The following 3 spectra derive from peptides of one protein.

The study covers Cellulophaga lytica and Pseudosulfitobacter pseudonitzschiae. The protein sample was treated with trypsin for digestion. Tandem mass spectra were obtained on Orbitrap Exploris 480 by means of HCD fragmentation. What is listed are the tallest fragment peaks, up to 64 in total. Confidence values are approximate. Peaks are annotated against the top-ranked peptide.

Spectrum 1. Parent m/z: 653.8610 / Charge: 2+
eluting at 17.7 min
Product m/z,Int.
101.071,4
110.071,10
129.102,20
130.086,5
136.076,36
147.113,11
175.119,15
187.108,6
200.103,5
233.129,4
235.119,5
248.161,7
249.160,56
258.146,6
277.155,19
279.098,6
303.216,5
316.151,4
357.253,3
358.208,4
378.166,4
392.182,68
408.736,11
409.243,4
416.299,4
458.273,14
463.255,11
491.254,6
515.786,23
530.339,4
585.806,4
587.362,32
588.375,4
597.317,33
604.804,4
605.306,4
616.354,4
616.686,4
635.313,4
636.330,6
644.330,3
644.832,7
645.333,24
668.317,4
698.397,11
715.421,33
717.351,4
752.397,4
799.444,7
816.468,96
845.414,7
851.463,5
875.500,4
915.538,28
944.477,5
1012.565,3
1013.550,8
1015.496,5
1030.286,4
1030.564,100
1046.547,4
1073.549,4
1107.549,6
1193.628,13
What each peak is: 175.119: y1, 303.216: y2, 416.299: y3, 530.339: y4, 587.362: y5, 715.421: y6, 816.468: y7, 408.736: y7^2, 915.538: y8, 458.273: y8^2, 1030.564: y9, 515.786: y9^2, 1193.628: y10, 597.317: y10^2, 277.155: b2, 392.182: b3, 491.254: b4, 698.397: y6-NH3, 799.444: y7-NH3, 249.160: a2, 463.255: a4, 279.098: internal-YD, 316.151: internal-DVT, 378.166: internal-YDV, 101.071: imm(Q), 136.076: imm(Y)
Suggested sequence: LYDVTQGNLKR
P(correct): 0.99

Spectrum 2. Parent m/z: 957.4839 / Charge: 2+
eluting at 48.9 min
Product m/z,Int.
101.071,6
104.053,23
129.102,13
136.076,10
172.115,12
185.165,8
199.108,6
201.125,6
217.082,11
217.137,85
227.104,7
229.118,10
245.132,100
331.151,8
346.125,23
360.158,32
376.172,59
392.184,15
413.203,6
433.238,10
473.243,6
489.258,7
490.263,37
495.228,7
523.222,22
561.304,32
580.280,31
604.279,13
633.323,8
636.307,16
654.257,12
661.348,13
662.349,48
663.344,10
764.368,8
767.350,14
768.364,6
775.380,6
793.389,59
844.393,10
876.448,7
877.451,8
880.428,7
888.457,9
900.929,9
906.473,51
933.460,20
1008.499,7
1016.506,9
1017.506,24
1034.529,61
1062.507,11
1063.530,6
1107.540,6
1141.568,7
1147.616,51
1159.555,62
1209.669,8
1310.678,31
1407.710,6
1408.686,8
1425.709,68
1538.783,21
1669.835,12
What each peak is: 433.238: y4, 490.263: y5, 561.304: y6, 662.349: y7, 793.389: y8, 906.473: y9, 1034.529: y10, 1147.616: y11, 1310.678: y12, 1425.709: y13, 1538.783: y14, 1669.835: y15, 245.132: b2, 376.172: b3, 489.258: b4, 604.279: b5, 767.350: b6, 880.428: b7, 1008.499: b8, 129.102: y1-H2O, 775.380: y8-H2O, 888.457: y9-H2O, 1017.506: y10-NH3, 1407.710: y13-H2O, 1408.686: y13-NH3, 217.137: a2, 201.125: internal-ID-CO, 229.118: internal-ID, 360.158: internal-MID, 392.184: internal-IDY, 473.243: internal-IMID, 523.222: internal-MIDY, 101.071: imm(Q), 104.053: imm(M), 136.076: imm(Y)
Suggested sequence: MIMIDYLQLMTAGGTQK
P(correct): 0.99

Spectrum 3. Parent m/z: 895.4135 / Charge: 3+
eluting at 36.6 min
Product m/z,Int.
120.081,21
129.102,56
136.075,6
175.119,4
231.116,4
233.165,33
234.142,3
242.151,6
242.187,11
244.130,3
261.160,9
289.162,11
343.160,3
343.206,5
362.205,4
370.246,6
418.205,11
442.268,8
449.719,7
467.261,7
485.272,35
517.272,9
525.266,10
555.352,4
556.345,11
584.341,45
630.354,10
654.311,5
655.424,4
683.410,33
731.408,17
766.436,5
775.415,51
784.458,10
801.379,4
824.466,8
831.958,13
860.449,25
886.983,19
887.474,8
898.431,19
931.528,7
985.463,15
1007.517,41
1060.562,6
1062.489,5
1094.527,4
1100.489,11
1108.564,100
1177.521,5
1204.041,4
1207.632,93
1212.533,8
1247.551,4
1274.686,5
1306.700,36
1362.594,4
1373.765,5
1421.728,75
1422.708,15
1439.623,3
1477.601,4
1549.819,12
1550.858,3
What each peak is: 234.142: y2, 362.205: y3, 525.266: y4, 654.311: y5, 801.379: y6, 898.431: y7, 449.719: y7^2, 985.463: y8, 1100.489: y9, 1247.551: y10, 1362.594: y11, 1477.601: y12, 1212.533: y21^2, 261.160: b2, 1094.527: b10, 129.102: y1-H2O, 233.165: a2, 343.160: internal-DNL, 120.081: imm(F), 136.075: imm(Y)
Suggested sequence: FIGSQGKFDNLDDFDSPFEYQSK
P(correct): 0.99
Likely interfering peptide: GAIKDVVTFETLVENR [z=2] - 175.119: y1, 242.151: b3, 289.162: y2, 370.246: b4, 418.205: y3, 485.272: b5, 517.272: y4, 584.341: b6, 630.354: y5, 683.410: b7, 731.408: y6, 784.458: b8, 860.449: y7, 931.528: b9, 1007.517: y8, 1060.562: b10, 1108.564: y9, 1207.632: y10, 1306.700: y11, 1373.765: b13, 1421.728: y12, 1549.819: y13

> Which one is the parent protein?
Replicative DNA helicase (Celly_2399, F0RH12, Cellulophaga lytica).

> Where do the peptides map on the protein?
LYDVTQGNLKR (169-179), MIMIDYLQLMTAGGTQK (337-353), FIGSQGKFDNLDDFDSPFEYQSK (461-483).

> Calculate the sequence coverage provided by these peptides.
10% of the sequence (51 out of 522 residues).